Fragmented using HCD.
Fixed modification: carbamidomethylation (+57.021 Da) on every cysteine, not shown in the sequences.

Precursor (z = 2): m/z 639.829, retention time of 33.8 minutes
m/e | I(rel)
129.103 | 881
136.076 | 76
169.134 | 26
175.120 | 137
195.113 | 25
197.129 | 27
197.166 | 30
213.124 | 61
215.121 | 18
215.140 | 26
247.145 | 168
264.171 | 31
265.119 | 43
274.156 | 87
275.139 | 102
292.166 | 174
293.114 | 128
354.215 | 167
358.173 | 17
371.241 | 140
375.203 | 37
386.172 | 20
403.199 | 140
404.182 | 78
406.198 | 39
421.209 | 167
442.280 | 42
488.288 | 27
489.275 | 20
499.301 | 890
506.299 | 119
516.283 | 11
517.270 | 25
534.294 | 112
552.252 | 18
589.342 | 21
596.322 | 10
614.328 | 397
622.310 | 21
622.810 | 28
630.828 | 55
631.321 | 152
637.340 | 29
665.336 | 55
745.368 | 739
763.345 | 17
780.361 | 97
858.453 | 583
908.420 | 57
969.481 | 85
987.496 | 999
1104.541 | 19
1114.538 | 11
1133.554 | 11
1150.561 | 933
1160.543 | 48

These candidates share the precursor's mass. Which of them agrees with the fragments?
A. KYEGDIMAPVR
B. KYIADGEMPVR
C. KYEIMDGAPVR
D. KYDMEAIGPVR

C (KYEIMDGAPVR). b and y ions with a match: 10 for A, 8 for B, 16 for C and 7 for D.

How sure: firm, 99%
Fragment assignments:
136.076: Imm-Y
169.134: PV-CO internal
175.120: y1
197.129: PV internal
264.171: a2
265.119: YE-CO internal
274.156: b2-H2O
275.139: b2-NH3
292.166: b2
293.114: YE internal
354.215: y3-NH3
371.241: y3
403.199: b3-H2O
404.182: b3-NH3
406.198: YEI internal
421.209: b3
442.280: y4
499.301: y5
506.299: a4
516.283: b4-H2O
517.270: b4-NH3
534.294: b4
596.322: y6-H2O
614.328: y6
630.828: parent-H2O++
631.321: parent-NH3++
637.340: a5
665.336: b5
745.368: y7
780.361: b6
858.453: y8
908.420: b8
969.481: y9-H2O
987.496: y9
1104.541: b10
1150.561: y10